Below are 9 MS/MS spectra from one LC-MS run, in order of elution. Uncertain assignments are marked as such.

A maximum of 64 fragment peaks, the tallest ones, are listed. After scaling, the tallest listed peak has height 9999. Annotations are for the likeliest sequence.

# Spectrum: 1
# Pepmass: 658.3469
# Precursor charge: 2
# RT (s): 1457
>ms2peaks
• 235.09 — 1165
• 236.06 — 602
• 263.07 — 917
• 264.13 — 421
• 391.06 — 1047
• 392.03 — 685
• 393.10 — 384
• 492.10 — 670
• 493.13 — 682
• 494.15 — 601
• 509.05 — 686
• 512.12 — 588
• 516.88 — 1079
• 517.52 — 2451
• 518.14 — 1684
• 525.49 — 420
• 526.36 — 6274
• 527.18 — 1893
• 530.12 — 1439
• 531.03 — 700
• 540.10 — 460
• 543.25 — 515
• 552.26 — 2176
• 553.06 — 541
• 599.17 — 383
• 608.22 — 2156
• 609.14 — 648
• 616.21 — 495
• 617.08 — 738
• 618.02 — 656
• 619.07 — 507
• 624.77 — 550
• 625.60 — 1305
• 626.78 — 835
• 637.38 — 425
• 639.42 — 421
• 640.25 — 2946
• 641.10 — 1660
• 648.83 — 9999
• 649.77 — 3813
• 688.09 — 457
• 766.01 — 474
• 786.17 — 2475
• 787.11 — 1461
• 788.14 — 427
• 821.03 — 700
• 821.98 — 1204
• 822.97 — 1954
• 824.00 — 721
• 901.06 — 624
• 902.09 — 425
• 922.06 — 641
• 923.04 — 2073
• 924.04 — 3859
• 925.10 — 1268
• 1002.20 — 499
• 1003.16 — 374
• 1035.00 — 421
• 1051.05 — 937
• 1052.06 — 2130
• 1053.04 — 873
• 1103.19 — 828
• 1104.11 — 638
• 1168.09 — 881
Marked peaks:
ion	m/z
y8	786.17
y11++ +TTD	552.26
b5	530.12
y8 iso1	787.11
Suggested sequence: VLTTDPASQQAGK [0.80]; something unlisted [0.20]
Observed mass: 1314.679 Da

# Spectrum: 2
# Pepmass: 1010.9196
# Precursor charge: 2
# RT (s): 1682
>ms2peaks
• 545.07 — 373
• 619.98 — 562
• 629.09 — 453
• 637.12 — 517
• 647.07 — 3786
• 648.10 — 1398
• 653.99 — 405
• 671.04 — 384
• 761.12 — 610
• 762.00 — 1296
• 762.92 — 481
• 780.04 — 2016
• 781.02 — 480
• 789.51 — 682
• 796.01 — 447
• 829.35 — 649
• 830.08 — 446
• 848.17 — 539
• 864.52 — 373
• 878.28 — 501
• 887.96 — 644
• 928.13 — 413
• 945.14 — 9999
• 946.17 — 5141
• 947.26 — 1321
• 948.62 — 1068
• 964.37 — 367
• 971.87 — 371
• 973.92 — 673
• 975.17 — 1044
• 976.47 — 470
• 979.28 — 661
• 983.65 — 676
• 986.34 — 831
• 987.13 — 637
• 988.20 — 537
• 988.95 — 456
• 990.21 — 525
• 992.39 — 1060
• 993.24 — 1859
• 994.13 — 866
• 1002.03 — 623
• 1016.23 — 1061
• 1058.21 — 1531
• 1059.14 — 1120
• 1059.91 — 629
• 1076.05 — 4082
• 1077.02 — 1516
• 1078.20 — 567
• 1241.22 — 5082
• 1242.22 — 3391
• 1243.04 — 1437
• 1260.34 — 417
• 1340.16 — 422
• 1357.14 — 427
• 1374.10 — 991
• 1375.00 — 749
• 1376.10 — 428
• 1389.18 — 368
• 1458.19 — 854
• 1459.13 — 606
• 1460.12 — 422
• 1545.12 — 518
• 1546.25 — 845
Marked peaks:
ion	m/z
y7	647.07
y8 +N	761.12
y9 +S	848.17
y10 +P	945.14
y11 +A	1016.23
y13 +PQ	1241.22
y15 +GC[+57.0215]	1458.19
b6	619.98
b7 +C[+57.0215]	780.04
b10 +PQA	1076.05
b12 +PS	1260.34
b13 +N	1374.10
y7-H2O	629.09
y10-NH3	928.13
b5-H2O	545.07
b7-H2O	762.00
b10-H2O	1058.21
b13-NH3	1357.14
y7 iso1	648.10
b7-H2O iso1	762.92
b7 iso1	781.02
y10 iso1	946.17
b10 iso1	1077.02
y13 iso1	1242.22
b13 iso1	1375.00
y15 iso1	1459.13
Suggested sequence: C[+57.0215]SDLSGC[+57.0215]PQAPSNPGGDSSK [0.90]
Cleavages seen: 8 of 19; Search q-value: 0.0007; Observed mass: 2019.825 Da

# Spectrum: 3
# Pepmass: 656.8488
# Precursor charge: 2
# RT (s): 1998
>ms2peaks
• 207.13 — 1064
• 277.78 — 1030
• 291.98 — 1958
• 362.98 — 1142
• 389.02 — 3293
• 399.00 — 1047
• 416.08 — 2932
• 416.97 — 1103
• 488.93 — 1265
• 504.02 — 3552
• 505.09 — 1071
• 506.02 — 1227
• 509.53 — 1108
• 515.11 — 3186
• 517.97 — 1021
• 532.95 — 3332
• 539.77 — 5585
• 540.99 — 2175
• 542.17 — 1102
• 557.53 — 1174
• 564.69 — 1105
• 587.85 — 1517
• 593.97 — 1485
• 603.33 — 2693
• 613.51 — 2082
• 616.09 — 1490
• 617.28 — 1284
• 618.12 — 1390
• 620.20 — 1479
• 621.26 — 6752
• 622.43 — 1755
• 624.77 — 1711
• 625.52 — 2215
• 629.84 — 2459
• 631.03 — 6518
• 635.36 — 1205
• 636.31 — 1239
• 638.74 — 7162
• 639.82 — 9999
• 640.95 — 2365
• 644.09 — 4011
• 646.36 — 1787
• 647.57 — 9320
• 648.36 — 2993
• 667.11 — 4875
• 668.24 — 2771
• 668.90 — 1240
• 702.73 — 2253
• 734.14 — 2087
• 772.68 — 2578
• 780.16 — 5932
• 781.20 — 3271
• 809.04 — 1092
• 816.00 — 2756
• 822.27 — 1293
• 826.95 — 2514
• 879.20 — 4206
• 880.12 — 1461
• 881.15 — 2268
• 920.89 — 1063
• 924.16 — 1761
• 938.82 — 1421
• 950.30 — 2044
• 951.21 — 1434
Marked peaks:
ion	m/z
y3 +NKK	389.02
y4 +N[+0.9840]	504.02
y5 +Y	667.11
y6 +I	780.16
y7 +V	879.20
y8 +A	950.30
y10++ +GA	539.77
b3 +SFG	291.98
b4 +A	362.98
b6 +AV	532.95
b9 +IYN[+0.9840]	924.16
precursor-H2O++	647.57
y4 iso1	505.09
y5 iso1	668.24
y6 iso1	781.20
y7 iso1	880.12
y8 iso1	951.21
Suggested sequence: SFGAAVIYN[+0.9840]NKK [0.90]; SFGAAVIYNN[+0.9840]KK [0.05]
Too few site-determining ions to place the modification firmly.
Cleavages seen: 8 of 11; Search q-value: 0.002; Observed mass: 1311.683 Da

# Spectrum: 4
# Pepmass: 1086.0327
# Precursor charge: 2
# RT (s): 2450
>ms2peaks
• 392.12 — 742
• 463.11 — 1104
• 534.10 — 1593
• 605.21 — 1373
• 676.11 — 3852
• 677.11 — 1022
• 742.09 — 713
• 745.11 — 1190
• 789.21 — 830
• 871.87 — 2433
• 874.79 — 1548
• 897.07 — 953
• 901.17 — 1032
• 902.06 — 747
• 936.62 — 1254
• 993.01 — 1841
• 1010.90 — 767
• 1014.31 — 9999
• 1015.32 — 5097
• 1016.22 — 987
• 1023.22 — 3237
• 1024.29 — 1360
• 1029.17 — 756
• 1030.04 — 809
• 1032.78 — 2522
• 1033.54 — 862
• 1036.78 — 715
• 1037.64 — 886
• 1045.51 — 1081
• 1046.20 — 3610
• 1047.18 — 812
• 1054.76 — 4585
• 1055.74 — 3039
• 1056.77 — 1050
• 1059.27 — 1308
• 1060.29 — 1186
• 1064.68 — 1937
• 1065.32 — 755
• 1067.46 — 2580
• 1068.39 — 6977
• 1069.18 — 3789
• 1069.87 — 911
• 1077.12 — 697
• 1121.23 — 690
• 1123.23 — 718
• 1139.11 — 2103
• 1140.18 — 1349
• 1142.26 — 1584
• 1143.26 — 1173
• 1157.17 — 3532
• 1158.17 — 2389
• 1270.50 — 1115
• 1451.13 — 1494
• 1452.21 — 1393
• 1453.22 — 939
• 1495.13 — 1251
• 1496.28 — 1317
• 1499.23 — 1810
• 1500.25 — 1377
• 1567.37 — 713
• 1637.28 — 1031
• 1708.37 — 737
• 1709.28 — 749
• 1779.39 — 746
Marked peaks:
ion	m/z
y4	392.12
y5 +A	463.11
y6 +A	534.10
y7 +A	605.21
y8 +A	676.11
y9 +I	789.21
y11 +PQ	1014.31
y12 +Q	1142.26
y13 +Q	1270.50
y19++	871.87
y20++ +E	936.62
y21++ +I	993.01
y22++ +S	1036.78
b10	901.17
b11 +Q	1029.17
b12 +Q	1157.17
b18	1708.37
b19 +A	1779.39
y8 iso1	677.11
b10 iso1	902.06
y11 iso1	1015.32
y12 iso1	1143.26
b12 iso1	1158.17
b18 iso1	1709.28
Suggested sequence: VSIEGGEGGDQQPQIAAAATSGK [0.99]
Cleavages seen: 13 of 22; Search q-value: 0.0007; Observed mass: 2170.051 Da

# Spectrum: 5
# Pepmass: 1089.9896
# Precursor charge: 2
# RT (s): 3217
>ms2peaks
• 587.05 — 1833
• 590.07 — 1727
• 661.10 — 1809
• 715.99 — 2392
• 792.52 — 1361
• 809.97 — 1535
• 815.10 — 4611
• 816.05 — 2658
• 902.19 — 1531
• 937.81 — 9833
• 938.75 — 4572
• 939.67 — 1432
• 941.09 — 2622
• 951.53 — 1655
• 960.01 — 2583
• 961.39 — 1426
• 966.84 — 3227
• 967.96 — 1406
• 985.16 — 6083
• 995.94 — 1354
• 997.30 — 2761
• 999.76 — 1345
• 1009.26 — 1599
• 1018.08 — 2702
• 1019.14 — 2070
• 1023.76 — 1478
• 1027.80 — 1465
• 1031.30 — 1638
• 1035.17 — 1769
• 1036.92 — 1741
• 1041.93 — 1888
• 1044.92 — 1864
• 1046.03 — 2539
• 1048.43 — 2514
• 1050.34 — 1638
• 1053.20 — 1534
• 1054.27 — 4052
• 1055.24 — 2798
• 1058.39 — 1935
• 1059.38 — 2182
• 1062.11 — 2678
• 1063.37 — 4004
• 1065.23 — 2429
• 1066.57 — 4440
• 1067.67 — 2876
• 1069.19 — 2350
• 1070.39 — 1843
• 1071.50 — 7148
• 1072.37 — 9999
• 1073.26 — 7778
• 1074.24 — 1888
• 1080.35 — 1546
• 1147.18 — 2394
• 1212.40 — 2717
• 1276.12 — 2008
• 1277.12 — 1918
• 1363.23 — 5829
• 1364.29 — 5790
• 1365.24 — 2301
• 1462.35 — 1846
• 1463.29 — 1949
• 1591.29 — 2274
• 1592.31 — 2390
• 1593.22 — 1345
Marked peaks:
ion	m/z
y5	590.07
y6 +A	661.10
y9 +NQD	1018.08
y10 +E	1147.18
y11 +E	1276.12
y12 +S	1363.23
y13 +V	1462.35
y14 +E	1591.29
y17++ +PSV	937.81
y19++ +GD	1023.76
b6	587.05
b7 +E	715.99
b8 +V	815.10
b9 +S	902.19
b10 +E	1031.30
precursor-H2O++	1080.35
b8 iso1	816.05
y9 iso1	1019.14
y11 iso1	1277.12
y12 iso1	1364.29
y13 iso1	1463.29
y14 iso1	1592.31
Suggested sequence: MGDPSVEVSEENQDAAQMLK isolated at M+1 [0.99]
Cleavages seen: 10 of 19; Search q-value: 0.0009; Observed mass: 2177.965 Da (M+1 peak)

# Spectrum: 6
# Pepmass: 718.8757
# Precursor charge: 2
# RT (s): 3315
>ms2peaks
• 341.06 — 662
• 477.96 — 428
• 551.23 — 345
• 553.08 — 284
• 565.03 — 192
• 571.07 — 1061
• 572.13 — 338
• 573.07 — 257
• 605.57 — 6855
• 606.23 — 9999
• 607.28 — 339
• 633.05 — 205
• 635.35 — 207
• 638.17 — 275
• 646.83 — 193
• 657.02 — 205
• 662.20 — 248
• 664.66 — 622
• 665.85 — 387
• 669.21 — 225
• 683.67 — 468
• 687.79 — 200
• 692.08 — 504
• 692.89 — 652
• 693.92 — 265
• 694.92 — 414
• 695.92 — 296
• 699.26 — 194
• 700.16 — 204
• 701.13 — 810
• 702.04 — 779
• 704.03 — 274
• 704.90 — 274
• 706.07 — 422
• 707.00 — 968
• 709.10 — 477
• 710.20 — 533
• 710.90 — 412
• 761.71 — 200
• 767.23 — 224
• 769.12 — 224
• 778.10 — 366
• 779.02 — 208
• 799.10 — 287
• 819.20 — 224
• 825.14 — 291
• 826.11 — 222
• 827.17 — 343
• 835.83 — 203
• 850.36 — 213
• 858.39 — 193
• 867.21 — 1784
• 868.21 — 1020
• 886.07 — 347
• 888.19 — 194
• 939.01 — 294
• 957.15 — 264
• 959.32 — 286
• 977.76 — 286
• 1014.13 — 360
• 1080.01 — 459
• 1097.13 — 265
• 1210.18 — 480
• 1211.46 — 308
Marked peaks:
ion	m/z
y4	477.96
y5 +S	565.03
y7 +SF	799.10
y8 +S	886.07
y9 +A	957.15
y10 +G	1014.13
y12 +PV	1210.18
y12++	606.23
b6	551.23
b7 +S	638.17
b10 +SFS	959.32
b8-H2O	707.00
Suggested sequence: ILPVGASSFSEAMK [0.95]
Cleavages seen: 7 of 13; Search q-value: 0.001; Observed mass: 1435.737 Da

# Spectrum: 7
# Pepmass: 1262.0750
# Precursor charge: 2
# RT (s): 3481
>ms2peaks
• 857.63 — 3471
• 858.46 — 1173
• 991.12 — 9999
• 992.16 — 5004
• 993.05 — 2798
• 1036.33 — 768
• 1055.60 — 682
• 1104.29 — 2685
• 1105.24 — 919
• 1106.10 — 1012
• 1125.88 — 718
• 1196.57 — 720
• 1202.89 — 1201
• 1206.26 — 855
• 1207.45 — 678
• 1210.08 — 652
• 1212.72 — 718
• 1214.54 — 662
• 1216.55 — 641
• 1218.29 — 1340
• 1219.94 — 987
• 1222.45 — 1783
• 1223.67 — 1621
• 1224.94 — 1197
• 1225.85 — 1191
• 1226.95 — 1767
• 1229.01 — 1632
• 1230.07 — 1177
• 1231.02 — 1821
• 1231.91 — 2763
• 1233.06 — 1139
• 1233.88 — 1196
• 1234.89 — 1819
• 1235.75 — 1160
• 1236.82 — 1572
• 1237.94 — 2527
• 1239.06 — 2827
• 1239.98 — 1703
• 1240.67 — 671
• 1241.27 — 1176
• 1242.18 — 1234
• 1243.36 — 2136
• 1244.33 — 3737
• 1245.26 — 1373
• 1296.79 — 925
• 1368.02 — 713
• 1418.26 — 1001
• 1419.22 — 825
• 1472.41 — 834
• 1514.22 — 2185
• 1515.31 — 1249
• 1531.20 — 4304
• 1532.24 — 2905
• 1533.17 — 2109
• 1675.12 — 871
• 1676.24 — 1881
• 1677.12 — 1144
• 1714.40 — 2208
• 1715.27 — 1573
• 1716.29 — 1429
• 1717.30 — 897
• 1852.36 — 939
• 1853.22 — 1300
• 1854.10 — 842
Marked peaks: none made
Suggested sequence: no peptide assigned
Observed mass: 2522.135 Da

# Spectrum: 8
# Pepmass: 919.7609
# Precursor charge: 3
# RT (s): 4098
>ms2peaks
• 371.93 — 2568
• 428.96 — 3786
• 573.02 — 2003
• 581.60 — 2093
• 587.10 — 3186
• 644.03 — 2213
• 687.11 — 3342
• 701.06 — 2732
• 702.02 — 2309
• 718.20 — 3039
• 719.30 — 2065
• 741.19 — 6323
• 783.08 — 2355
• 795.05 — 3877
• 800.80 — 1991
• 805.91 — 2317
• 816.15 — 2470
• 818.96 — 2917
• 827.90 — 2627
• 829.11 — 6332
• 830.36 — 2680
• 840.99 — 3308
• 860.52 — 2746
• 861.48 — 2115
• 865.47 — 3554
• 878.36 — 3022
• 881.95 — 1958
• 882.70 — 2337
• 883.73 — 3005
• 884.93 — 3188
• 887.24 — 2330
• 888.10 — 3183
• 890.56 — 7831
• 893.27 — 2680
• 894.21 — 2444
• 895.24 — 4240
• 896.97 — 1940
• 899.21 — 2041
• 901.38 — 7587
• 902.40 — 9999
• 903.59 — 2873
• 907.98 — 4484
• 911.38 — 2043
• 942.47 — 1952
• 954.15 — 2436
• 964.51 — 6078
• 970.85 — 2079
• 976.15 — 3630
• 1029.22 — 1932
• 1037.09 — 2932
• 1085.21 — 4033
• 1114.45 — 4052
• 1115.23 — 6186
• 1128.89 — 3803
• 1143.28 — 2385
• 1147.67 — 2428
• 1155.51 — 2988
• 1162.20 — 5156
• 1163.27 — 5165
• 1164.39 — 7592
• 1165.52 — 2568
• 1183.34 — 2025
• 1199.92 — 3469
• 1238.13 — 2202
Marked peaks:
ion	m/z
y3 +PQK	371.93
y4 +G	428.96
y6 +SA	587.10
y8 +QN	829.11
y9 +F	976.15
y10 +W	1162.20
y10++	581.60
y14++	795.05
y16++ +FM[+15.9949]	942.47
y17++ +G	970.85
y20++ +DGD	1114.45
y22++ +AV	1199.92
b7	644.03
b9 +GD	816.15
b13	1238.13
b15++ +QD	741.19
b17++ +IW	890.56
b18++ +F	964.51
b20++ +QN	1085.21
b21++ +S	1128.89
y7 or b8	701.06
b22++ or y21++	1164.39
Suggested sequence: SATVAVDGDGFM[+15.9949]AQDIWFQNSAGPQK isolated at M+1 [0.99]
Cleavages seen: 15 of 25; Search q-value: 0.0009; Observed mass: 2756.261 Da (M+1 peak)

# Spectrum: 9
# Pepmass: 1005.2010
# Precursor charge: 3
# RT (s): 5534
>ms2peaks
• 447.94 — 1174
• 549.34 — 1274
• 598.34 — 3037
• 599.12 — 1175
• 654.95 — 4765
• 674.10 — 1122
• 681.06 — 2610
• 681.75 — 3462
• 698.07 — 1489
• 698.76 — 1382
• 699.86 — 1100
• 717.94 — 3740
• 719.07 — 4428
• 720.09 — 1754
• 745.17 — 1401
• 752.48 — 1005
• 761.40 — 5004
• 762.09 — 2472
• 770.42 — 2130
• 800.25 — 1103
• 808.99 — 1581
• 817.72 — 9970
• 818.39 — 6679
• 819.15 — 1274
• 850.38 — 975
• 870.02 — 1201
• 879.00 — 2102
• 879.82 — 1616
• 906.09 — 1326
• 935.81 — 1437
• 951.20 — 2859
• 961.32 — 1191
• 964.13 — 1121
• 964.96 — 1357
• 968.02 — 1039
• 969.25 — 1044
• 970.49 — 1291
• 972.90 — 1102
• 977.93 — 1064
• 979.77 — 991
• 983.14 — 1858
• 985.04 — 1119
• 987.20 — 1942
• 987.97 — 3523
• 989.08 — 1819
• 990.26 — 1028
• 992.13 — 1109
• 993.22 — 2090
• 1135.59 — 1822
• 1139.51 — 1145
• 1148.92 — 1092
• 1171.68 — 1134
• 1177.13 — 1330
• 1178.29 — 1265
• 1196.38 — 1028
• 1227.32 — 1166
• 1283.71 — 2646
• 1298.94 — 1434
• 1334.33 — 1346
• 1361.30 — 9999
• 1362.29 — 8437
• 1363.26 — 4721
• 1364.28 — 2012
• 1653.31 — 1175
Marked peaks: none made
Suggested sequence: none found
Observed mass: 3012.581 Da

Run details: The proteins were cleaved with trypsin. Fragmentation by CID. MS2 resolution: low (0.5 m/z tolerance).